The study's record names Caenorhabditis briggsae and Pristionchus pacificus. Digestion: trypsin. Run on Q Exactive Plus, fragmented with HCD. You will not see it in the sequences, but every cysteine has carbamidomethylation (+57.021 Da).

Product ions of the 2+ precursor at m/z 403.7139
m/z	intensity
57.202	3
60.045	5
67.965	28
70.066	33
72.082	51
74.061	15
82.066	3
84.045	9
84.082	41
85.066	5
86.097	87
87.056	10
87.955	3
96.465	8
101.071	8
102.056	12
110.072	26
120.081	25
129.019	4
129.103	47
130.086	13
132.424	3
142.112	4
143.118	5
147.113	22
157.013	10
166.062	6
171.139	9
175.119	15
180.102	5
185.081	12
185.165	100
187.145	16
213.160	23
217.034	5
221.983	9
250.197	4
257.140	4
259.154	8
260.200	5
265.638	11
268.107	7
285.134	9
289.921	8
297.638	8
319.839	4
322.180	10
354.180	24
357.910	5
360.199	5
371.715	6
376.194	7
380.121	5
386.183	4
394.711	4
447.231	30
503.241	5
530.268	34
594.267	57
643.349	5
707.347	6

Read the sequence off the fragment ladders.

The precursor ion (m/z 403.7139, charge 2+) has a neutral mass of 805.413 Da.

Starting from water plus a proton (19.018), the y series reads from the C-terminus:
y1 175.119: +156.101 = R
y3 376.194: +201.075 = perhaps N + S (order unknown)
y4 447.231: +71.037 = A
y5 594.267: +147.036 = M(+15.99)
y6 707.347: +113.080 = L/I
The last y ion falls 99.07 short of MH+, which corresponds to V

In the b series, reading runs from the N-terminus and begins at a proton (1.007):
b2 213.160: +212.153 = perhaps L/I + V (order unknown)
b3 360.199: +147.039 = M(+15.99)

Sequence with mass gaps: VLM(ox)A[201.075 Da]R. L = Leu or Ile.

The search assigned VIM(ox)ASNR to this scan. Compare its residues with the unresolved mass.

SN weighs 201.075, for the gap of 201.075.
Calculated mass 805.412 Da; observed 805.413 Da.

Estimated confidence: fairly confident, 95%
Marked peaks: 175.119 -> y1 +R | 376.194 -> y3 +SN | 447.231 -> y4 +A | 594.267 -> y5 +M(ox) | 297.638 -> y5^2 | 707.347 -> y6 +I | 354.180 -> y6^2 | 213.160 -> b2 +VI | 360.199 -> b3 +M(ox) | 530.268 -> y5-CH4SO | 265.638 -> y5-CH4SO^2 | 643.349 -> y6-CH4SO | 322.180 -> y6-CH4SO^2 | 185.165 -> a2 | 371.715 -> precursor-CH4SO^2 | 394.711 -> precursor-H2O^2 | 60.045 -> immonium S | 72.082 -> immonium V | 86.097 -> immonium L/I | 87.056 -> immonium N